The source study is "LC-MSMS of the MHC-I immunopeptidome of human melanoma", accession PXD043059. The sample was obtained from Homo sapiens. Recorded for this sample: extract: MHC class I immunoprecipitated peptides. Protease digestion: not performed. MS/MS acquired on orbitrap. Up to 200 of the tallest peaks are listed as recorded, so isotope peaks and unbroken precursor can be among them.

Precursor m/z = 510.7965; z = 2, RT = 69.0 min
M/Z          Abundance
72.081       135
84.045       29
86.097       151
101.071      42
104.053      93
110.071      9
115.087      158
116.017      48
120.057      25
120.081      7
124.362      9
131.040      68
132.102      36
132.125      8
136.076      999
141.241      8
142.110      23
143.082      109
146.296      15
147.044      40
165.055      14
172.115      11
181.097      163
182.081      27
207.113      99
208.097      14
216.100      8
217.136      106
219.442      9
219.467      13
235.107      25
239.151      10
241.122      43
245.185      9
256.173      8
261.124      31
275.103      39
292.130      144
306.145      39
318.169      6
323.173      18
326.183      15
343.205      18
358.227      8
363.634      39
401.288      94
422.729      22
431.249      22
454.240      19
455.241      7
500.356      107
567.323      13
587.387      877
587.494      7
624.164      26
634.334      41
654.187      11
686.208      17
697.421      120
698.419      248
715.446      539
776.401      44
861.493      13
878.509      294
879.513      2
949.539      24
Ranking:
- AAYQSVRIL 99%
Modifications: none; Formula: C46H77N13O13; Calculated mass: 1019.5764 Da; Share of listed intensity explained: 78%; Backbone bonds with an ion: 8 of 8; Source protein: Sialate O-acetylesterase (SIAE, Q9HAT2); Location: 147-155; Taxon: Homo sapiens; Residues whose order the peaks leave open: none
Labelled peaks: 72.081 -> immonium V | 84.045 -> immonium Q-NH3 | 86.097 -> immonium L/I | 101.071 -> immonium Q | 115.087 -> a2 | 132.102 -> y1 | 136.076 -> immonium Y | 143.082 -> b2 | 207.113 -> internal-AY-CO | 216.100 -> internal-QS | 235.107 -> internal-AY | 245.185 -> y2 | 292.130 -> internal-YQ | 306.145 -> b3 | 358.227 -> y6(2+) | 401.288 -> y3 | 431.249 -> y7-NH3(2+) | 500.356 -> y4 | 587.387 -> y5 | 698.419 -> y6-NH3 | 715.446 -> y6 | 776.401 -> b7 | 878.509 -> y7 | 879.513 -> y7 13C | 949.539 -> y8